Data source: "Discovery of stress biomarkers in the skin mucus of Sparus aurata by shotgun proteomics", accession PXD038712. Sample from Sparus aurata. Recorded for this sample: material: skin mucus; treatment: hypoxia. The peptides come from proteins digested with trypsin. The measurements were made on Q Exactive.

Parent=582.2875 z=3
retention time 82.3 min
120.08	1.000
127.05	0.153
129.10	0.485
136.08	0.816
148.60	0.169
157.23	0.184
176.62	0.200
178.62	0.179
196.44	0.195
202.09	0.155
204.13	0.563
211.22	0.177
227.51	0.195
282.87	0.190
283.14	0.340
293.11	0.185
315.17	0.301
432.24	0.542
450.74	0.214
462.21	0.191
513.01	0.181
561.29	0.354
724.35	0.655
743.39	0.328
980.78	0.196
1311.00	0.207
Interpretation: VKLTEDGMFYEVEGK - very likely
Modifications: none
Monoisotopic mass: 1743.8389 Da
Matched intensity: 63%
Bond coverage: 5 of 14
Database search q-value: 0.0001
Protein: Translationally-controlled tumor protein homolog (TPT1, A0A671WRH3)
Precursor neutral mass: 1743.841 Da
Ions assigned:
120.08	1.000 "imm F"
127.05	0.153 "?"
129.10	0.485 "y1-H2O"
136.08	0.816 "imm Y"
148.60	0.169 "?"
157.23	0.184 "?"
176.62	0.200 "?"
178.62	0.179 "?"
196.44	0.195 "?"
202.09	0.155 "?"
204.13	0.563 "y2"
211.22	0.177 "?"
227.51	0.195 "?"
282.87	0.190 "?"
283.14	0.340 "?"
293.11	0.185 "internal YE"
315.17	0.301 "y3-H2O"
432.24	0.542 "y4"
450.74	0.214 "?"
462.21	0.191 "?"
513.01	0.181 "?"
561.29	0.354 "y5"
724.35	0.655 "y6"
743.39	0.328 "b7"
980.78	0.196 "?"
1311.00	0.207 "?"